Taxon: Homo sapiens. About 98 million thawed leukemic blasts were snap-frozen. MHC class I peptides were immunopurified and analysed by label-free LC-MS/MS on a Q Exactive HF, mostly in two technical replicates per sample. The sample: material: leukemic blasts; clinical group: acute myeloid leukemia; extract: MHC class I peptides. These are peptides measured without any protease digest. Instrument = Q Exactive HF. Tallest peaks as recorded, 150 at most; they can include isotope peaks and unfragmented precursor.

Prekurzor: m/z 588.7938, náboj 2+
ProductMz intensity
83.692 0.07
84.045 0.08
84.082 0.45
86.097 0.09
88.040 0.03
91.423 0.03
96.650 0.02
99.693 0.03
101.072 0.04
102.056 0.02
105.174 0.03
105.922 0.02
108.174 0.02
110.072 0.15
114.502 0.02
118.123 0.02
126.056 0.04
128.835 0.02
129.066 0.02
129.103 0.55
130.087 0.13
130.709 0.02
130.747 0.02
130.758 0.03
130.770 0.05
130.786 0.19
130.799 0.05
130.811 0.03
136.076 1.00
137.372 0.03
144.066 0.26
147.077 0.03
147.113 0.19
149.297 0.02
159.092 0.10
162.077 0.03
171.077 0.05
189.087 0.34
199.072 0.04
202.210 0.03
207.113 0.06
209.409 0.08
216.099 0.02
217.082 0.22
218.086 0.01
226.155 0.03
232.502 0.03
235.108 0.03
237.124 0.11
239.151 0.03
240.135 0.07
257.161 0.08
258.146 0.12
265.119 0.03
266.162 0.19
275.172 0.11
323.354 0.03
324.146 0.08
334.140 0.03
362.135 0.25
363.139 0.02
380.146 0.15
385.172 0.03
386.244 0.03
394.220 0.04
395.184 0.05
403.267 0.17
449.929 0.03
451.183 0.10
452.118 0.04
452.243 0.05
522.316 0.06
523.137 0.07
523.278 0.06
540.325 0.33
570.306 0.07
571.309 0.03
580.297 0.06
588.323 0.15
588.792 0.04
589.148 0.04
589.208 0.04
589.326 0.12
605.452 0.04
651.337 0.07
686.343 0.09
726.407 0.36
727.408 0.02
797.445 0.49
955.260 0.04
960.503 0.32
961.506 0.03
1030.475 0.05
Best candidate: DTYAWHKQK (near certain, 99%)
Monoisotopic mass: 1175.5724 Da | Mass error: +0.6 ppm | Bond coverage: 7 of 8 | From protein: Phosphatidylinositol 3,4,5-trisphosphate 5-phosphatase 2 (INPPL1, O15357) | Position in protein: 669-677 | Organism: Homo sapiens | Precursor neutral mass: 1175.573 Da | Order taken from the database: D1-T2
Fragment annotation:
- y1, 147.11
- y2, 275.17
- y3, 403.27
- y4, 540.33
- y5, 726.41
- y6, 797.45
- y7, 960.50
- b2, 217.08
- b3, 380.15
- b4, 451.18
- b8, 1030.48
- y1-H2O, 129.10
- y1-NH3, 130.09
- y2-H2O, 257.16
- y2-NH3, 258.15
- y3-NH3, 386.24
- y4-H2O, 522.32
- b2-H2O, 199.07
- b3-H2O, 362.14
- a1, 88.04
- a2, 189.09
- precursor 2+, 588.79
- internal YA-CO, 207.11
- internal YA, 235.11
- internal TY-CO, 237.12
- internal TY, 265.12
- internal HK, 266.16
- internal WH, 324.15
- internal HKQ, 394.22
- internal AWH, 395.18
- internal WHK, 452.24
- internal AWHK, 523.28
- internal WHKQ, 580.30
- immonium Q-NH3, 84.05
- immonium K-NH3, 84.08
- immonium Q, 101.07
- immonium H, 110.07
- immonium Y, 136.08
- immonium W, 159.09
- b2 13C, 218.09
- b3-H2O 13C, 363.14
- y5 13C, 727.41
- y7 13C, 961.51